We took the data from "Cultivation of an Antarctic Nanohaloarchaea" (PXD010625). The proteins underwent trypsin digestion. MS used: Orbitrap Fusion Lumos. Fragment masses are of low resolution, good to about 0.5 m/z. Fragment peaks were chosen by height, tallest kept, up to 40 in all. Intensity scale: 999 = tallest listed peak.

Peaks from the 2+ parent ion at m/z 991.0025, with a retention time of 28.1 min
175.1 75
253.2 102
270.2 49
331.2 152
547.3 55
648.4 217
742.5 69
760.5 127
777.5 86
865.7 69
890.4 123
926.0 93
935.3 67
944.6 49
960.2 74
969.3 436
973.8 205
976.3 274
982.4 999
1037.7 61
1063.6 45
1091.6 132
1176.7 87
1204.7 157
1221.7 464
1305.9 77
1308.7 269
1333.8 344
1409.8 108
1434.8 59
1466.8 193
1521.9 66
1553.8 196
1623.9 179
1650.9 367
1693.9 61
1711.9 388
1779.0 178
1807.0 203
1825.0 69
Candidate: LRSASGTSPSFIETSEGVR - secure, 99%
PTMs: none
Molecular formula: C83H137N25O31
Theoretical neutral mass: 1979.9912 Da
Precursor mass error: -0.4 ppm
Bonds covered: 14 of 18
Neutral mass: 1979.990 Da
Assignments: {"175.1": "y1", "331.2": "y3", "547.3": "y5", "648.4": "y6", "777.5": "y7", "890.4": "y8", "1037.7": "y9", "1221.7": "y11", "1308.7": "y12", "1409.8": "y13", "1466.8": "y14", "1553.8": "y15", "1711.9": "y17", "270.2": "b2", "760.5": "b8", "944.6": "b10", "1091.6": "b11", "1204.7": "b12", "1333.8": "b13", "1434.8": "b14", "1521.9": "b15", "1650.9": "b16", "1807.0": "b18", "1693.9": "y17-18", "253.2": "b2-17", "742.5": "b8-18", "1063.6": "a11", "1176.7": "a12", "1305.9": "a13", "1779.0": "a18", "982.4": "precursor-18^2"}